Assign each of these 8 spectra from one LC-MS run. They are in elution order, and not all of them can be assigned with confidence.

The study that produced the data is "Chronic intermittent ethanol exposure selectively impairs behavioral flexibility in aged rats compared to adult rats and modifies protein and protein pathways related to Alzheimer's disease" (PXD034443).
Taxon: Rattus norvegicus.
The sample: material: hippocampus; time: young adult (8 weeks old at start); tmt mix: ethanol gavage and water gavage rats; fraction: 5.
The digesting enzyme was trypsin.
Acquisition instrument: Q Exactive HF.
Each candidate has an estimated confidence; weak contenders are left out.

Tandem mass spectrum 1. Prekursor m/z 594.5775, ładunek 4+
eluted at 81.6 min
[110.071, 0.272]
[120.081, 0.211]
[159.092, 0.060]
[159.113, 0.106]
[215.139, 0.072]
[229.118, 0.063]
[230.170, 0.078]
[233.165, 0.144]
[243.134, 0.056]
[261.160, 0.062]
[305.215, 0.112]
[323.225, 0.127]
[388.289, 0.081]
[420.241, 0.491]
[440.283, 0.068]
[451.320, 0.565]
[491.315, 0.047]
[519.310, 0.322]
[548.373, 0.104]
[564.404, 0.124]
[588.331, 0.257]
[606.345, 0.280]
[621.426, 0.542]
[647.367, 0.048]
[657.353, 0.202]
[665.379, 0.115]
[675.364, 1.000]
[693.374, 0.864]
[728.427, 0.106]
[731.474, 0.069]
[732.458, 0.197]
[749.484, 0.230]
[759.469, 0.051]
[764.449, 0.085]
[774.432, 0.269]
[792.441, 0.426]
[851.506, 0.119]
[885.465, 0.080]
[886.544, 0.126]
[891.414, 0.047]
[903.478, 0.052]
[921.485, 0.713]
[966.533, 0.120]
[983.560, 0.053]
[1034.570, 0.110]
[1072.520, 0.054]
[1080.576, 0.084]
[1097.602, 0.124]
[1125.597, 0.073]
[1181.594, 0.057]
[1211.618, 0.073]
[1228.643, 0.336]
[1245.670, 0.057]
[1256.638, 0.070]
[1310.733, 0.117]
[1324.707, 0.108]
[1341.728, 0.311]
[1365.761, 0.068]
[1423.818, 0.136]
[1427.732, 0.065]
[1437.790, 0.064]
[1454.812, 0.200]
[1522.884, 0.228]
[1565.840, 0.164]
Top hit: (tmtpro)-DVSSVELLMNN(-nh3)HQGIK(tmtpro)
How sure: 60%
Other candidates: (tmtpro)-DVSSVELLMN(-nh3)NHQGIK(tmtpro) (confidence 15%)
Interpreted peaks (first sequence):
675.364	b4-H2O
693.374	b4
921.485	b6
451.320	y1
621.426	y3
420.241	b1
792.441	b5
1228.643	y8
519.310	b2
1341.728	y9
606.345	b3
110.071	immonium H
774.432	b5-H2O
588.331	b3-H2O
749.484	y4
1454.812	y10
732.458	y4-NH3
1565.840	y11-H2O
886.544	y5
1097.602	y7
564.404	y2
966.533	y6-NH3
665.379	a4
305.215	tag ion
1034.570	b7
1324.707	y9-NH3
764.449	a5
1080.576	y7-NH3
1211.618	y8-NH3
215.139	internal EL-CO
731.474	y4-H2O
1437.790	y10-NH3
229.118	internal VE
243.134	internal EL
983.560	y6
903.478	b6-H2O
491.315	a2

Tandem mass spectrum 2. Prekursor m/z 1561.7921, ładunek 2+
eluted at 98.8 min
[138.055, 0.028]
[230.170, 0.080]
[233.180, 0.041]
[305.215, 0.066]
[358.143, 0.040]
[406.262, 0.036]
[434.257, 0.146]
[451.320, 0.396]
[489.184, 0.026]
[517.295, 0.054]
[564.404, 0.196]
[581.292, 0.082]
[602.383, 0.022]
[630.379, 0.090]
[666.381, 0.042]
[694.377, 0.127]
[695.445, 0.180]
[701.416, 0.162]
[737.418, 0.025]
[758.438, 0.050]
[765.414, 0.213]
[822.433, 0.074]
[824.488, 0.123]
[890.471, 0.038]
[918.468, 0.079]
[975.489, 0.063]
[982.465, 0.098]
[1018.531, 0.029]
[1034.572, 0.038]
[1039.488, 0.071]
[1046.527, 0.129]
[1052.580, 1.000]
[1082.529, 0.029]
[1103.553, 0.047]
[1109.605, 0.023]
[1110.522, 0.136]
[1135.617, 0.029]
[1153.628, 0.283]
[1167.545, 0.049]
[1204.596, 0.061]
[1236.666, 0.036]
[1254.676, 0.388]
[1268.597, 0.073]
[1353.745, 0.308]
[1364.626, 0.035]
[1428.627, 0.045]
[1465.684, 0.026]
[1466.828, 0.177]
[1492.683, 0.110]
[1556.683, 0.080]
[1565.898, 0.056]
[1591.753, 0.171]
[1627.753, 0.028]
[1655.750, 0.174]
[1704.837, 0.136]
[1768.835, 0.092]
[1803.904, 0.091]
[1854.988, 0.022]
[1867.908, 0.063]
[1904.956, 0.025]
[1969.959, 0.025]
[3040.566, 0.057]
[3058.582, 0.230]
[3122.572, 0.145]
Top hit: (tmtpro)-EM(ox)LAGC(cam)GAGTC(cam)QVIVTTPMEMLK(tmtpro) as its M+1 isotope
How sure: 99%
Theoretical neutral mass: 3120.5647 Da; Backbone bonds with an ion: 21 of 22; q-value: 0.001; Protein match: Mitochondrial glutamate carrier 1 (Slc25a22, A0A0G2K5L2)
Interpreted peaks:
1052.580	y6
451.320	y1
1254.676	y8
1353.745	y9
1153.628	y7
765.414	b4
564.404	y2
695.445	y3
1466.828	y10
1655.750	b13
1591.753	b13-CH4SO
701.416	b4-CH4SO
434.257	b1
1110.522	b8
1704.837	b14-CH4SO
1046.527	b8-CH4SO
694.377	b3
824.488	y4
1492.683	b12-CH4SO
982.465	b6
1768.835	b14
1803.904	b15-CH4SO
630.379	b3-CH4SO
581.292	b2
1556.683	b12
918.468	b6-CH4SO
822.433	b5
1268.597	b10
1039.488	b7
305.215	tag ion
975.489	b7-CH4SO
1867.908	b15
1204.596	b10-CH4SO
1565.898	y11
517.295	b2-CH4SO
758.438	b5-CH4SO
1167.545	b9
1103.553	b9-CH4SO
1428.627	b11
666.381	a3
358.143	internal PME
1034.572	y6-H2O
406.262	a1
1236.666	y8-H2O
1364.626	b11-CH4SO
1082.529	a8
1135.617	y7-H2O
1627.753	a13
489.184	internal PMEM
737.418	a4
1904.956	b16-CH4SO

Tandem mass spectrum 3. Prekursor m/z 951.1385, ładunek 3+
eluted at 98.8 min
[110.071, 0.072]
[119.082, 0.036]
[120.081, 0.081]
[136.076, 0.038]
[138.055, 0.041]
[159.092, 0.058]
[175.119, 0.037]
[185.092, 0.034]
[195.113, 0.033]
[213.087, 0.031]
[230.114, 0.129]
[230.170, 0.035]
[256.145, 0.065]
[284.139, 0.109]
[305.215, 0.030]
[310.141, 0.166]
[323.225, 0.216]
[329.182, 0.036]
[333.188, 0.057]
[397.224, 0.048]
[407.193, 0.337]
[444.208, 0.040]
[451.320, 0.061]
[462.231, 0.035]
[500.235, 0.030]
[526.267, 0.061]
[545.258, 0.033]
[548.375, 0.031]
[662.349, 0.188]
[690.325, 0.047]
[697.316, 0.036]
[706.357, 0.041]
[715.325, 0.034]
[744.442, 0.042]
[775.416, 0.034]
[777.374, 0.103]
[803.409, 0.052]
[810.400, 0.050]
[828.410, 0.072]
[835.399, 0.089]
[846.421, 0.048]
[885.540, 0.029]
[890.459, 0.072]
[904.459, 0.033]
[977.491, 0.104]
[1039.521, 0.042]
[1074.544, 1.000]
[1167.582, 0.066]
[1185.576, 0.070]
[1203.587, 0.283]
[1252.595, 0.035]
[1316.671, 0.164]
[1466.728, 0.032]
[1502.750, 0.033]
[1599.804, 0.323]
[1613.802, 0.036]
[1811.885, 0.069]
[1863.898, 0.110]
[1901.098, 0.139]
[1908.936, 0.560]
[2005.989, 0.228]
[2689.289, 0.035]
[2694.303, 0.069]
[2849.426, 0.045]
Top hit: TQVDTSTLPPPDPWLEPSLDTVETGR
How sure: 99%
Theoretical neutral mass: 2850.3923 Da; Precursor error: +0.5 ppm; Backbone bonds with an ion: 19 of 25; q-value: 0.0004; Protein match: Disks large-associated protein 2 (Dlgap2, P97837)
Interpreted peaks:
1074.544	y10
1908.936	y17
407.193	internal PPPD
1599.804	y14
1203.587	y11
2005.989	y18
662.349	y6
310.141	internal PPD
1316.671	y12
230.114	b2
284.139	internal PW
977.491	y9
777.374	y7
828.410	b8-H2O
890.459	y8
1185.576	y11-H2O
1811.885	y16
256.145	internal PW-CO
526.267	internal PWLE
159.092	immonium W
333.188	y3
397.224	internal PWL
846.421	b8
690.325	internal PPPDPW
706.357	internal PPDPWL
444.208	b4
175.119	y1
329.182	b3
462.231	y4
1252.595	b12
185.092	internal PS
715.325	b7-H2O
195.113	internal PP
545.258	b5
1502.750	y13
213.087	b2-NH3

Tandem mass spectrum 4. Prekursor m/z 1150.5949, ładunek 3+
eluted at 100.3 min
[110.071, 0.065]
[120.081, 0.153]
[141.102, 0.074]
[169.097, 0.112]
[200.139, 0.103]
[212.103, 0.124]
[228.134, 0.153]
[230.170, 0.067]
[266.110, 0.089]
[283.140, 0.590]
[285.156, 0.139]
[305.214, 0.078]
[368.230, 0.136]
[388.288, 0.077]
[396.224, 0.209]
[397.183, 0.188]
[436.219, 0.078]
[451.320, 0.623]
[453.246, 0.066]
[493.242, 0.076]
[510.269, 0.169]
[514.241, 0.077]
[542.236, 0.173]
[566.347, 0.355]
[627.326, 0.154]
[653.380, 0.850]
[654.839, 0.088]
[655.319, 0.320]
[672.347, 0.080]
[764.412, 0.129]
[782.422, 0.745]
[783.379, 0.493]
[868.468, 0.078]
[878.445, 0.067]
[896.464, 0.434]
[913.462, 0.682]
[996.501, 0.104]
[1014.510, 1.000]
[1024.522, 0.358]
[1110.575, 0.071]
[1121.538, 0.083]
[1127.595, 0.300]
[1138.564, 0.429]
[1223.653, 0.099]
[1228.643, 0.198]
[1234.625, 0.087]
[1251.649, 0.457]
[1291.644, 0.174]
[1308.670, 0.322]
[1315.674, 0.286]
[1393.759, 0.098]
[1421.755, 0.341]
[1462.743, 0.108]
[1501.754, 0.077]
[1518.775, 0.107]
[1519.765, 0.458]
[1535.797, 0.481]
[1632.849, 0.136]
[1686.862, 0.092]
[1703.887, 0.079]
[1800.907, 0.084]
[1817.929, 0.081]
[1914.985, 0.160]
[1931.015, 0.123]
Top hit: FQEHLQLQNLGINPANIGFSTLTMESDK(tmtpro)
How sure: 99%
Theoretical neutral mass: 3448.7621 Da; Precursor error: +0.2 ppm; Backbone bonds with an ion: 24 of 27; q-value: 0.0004; Protein match: Clathrin heavy chain 1 (Cltc, P11442)
Interpreted peaks:
1014.510	y6
653.380	y3
782.422	y4
913.462	y5
451.320	y1
283.140	internal NPA
783.379	b6
1535.797	b13
1519.765	y11
1251.649	b10
896.464	b7
1138.564	b9
1024.522	b8
566.347	y2
1421.755	b12
1308.670	b11
655.319	b5
1127.595	y7
1315.674	y9
396.224	internal INPA
1228.643	y8
397.183	internal NPAN
1291.644	b11-NH3
542.236	b4
1914.985	y15
627.326	a5
228.134	internal NL
120.081	immonium F
285.156	internal NLG
1632.849	b14
764.412	y4-H2O
212.103	internal NP
1931.015	b17
169.097	internal PA
1462.743	y10
1518.775	b13-NH3
996.501	y6-H2O
200.139	internal NL-CO
1223.653	a10
1393.759	a12
1686.862	b15-NH3
654.839	b11(2+)
1234.625	b10-NH3
1800.907	b16-NH3
1121.538	b9-NH3
1817.929	b16
1703.887	b15
868.468	a7
305.214	tag ion
514.241	a4
1501.754	y11-H2O
141.102	internal PA-CO
1110.575	y7-NH3
878.445	b7-H2O
453.246	internal PANIG
110.071	immonium H

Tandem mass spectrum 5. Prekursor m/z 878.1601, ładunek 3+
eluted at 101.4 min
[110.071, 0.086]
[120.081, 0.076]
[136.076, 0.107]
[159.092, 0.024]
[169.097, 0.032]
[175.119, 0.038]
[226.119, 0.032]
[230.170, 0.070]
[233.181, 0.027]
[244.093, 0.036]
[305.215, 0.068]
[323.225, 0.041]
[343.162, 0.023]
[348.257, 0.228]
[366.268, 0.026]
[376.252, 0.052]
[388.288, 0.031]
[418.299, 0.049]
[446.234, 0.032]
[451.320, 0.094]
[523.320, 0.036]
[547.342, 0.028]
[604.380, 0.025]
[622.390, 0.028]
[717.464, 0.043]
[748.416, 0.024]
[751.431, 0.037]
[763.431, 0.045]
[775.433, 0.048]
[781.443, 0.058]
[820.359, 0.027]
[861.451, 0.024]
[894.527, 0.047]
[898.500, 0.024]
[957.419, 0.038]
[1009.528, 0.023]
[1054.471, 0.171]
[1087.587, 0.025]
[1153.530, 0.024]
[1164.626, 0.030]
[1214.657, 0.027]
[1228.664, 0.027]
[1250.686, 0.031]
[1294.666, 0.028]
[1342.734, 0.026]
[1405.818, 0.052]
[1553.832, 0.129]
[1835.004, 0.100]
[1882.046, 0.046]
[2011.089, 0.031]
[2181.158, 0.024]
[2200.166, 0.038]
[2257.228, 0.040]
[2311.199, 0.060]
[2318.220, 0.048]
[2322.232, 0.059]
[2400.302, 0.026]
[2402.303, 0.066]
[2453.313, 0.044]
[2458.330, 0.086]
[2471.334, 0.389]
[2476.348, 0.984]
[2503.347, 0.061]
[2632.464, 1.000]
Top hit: (tmtpro)-AFVEFLTDEIK(tmtpro)EEK(tmtpro) + a sodium ion in place of a proton (+21.982 Da) (site open)
How sure: 40%
Interpreted peaks:
2632.464	precursor
348.257	a1
451.320	y1
120.081	immonium F
305.215	tag ion
376.252	b1
1405.818	y6
1882.046	y10
2257.228	y13
751.431	b4
523.320	b2
2011.089	y11
622.390	b3
604.380	b3-H2O
898.500	b5

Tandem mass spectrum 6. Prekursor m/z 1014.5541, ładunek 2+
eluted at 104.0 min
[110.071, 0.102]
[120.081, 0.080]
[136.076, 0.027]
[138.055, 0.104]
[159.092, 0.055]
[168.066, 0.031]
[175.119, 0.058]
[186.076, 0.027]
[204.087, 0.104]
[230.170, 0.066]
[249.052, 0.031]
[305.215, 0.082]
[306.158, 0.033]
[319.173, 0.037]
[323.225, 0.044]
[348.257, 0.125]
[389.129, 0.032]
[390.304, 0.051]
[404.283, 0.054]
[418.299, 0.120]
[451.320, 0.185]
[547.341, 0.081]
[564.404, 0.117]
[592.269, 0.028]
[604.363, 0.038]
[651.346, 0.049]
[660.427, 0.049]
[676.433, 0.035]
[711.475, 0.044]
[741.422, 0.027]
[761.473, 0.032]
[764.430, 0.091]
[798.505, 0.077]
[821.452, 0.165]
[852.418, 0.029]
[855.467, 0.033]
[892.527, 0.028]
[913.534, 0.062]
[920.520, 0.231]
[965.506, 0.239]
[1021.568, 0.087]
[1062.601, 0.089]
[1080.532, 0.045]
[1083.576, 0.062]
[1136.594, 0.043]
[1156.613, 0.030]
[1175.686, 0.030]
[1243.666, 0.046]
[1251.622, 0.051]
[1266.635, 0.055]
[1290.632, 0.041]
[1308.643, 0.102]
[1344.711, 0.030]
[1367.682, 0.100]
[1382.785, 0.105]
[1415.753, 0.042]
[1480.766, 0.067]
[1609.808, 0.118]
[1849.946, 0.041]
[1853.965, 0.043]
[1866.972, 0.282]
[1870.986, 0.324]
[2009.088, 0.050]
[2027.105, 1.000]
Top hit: (tmtpro)-IEITSVDLFLGSESGR as its M+1 isotope
How sure: 99%
Theoretical neutral mass: 2026.0907 Da; Backbone bonds with an ion: 10 of 15; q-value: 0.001; Protein match: Trafficking protein particle complex subunit 11 (Trappc11, D3ZHI8)
Interpreted peaks:
2027.105	precursor
965.506	y9
418.299	b1
1609.808	y15
1367.682	y13
1062.601	b7
305.215	tag ion
547.341	b2
120.081	immonium F
1480.766	y14
175.119	y1
1266.635	y12
390.304	a1
660.427	b3
1080.532	y10
319.173	y3
761.473	b4
1175.686	b8
852.418	y8
592.269	y6

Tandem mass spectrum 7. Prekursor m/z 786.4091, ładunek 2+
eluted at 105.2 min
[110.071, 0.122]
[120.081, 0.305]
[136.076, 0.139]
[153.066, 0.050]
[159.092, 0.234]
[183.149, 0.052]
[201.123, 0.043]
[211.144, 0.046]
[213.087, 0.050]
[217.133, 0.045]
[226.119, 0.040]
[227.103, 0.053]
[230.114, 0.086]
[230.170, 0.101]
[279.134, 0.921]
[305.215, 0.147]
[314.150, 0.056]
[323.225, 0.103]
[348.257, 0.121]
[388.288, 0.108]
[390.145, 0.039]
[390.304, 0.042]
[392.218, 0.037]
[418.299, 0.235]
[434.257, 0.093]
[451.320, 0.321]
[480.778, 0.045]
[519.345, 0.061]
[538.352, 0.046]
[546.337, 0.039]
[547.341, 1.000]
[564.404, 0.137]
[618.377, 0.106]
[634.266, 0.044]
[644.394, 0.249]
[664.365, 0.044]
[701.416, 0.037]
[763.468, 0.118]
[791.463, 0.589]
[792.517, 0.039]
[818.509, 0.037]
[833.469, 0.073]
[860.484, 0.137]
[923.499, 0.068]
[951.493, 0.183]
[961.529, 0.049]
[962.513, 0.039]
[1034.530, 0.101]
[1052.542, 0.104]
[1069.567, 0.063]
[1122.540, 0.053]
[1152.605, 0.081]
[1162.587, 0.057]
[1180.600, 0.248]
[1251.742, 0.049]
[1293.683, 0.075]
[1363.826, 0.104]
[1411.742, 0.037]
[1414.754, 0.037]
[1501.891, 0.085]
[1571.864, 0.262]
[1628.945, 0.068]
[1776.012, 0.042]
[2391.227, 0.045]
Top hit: (tmtpro)-LEPFC(cam)TQLPY
How sure: 99%
Theoretical neutral mass: 1570.8026 Da; Precursor error: +0.7 ppm; Backbone bonds with an ion: 8 of 9; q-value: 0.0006; Protein match: Long-chain-fatty-acid--CoA ligase ACSBG1 (Acsbg1, Q924N5)
Interpreted peaks:
547.341	b2
279.134	y2
791.463	b4
120.081	immonium F
644.394	b3
1180.600	b7
418.299	b1
951.493	b5
305.215	tag ion
136.076	immonium Y
763.468	a4
1052.542	b6
1034.530	b6-H2O
230.114	internal TQ
1152.605	a7
1293.683	b8
923.499	a5
519.345	a2
1162.587	b7-H2O
227.103	internal EP
183.149	internal LP-CO
211.144	internal LP
634.266	internal PFC(cam)TQ
390.304	a1
390.145	internal C(cam)TQ
392.218	y3

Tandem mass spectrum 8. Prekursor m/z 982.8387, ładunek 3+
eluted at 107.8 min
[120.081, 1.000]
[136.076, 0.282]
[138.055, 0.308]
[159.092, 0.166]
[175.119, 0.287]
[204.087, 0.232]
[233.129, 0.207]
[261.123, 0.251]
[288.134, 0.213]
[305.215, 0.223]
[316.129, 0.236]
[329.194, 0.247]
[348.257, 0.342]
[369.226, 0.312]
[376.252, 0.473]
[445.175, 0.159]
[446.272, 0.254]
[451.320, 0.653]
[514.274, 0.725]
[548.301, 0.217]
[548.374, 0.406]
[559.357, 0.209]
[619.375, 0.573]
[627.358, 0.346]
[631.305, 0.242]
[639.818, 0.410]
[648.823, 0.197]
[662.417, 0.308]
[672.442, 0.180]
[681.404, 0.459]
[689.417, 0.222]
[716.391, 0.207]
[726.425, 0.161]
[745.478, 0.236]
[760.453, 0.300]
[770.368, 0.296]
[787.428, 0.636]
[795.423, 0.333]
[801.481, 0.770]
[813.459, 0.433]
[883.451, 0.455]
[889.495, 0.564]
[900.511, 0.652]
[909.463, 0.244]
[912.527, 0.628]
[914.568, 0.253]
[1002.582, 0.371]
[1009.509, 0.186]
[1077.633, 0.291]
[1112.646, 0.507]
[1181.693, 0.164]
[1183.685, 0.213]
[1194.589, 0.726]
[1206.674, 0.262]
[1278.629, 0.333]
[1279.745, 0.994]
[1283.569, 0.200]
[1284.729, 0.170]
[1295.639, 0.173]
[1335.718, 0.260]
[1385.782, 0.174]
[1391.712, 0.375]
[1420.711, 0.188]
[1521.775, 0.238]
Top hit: (tmtpro)-ASGVC(triox)IDSESFLTTASIVSVLPQNR
How sure: 90%
Theoretical neutral mass: 2945.4977 Da; Precursor error: -1.1 ppm; Backbone bonds with an ion: 14 of 24; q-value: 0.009; Protein match: Secernin-1 (Scrn1, Q6AY84)
Interpreted peaks:
120.081	immonium F
514.274	y4
912.527	y8
619.375	b4
1112.646	y10
376.252	b1
883.451	b6
813.459	y7
627.358	y5
348.257	a1
770.368	b5
175.119	y1
305.215	tag ion
1183.685	y11
1283.569	b10-H2O
1385.782	y13
1284.729	y12
726.425	y6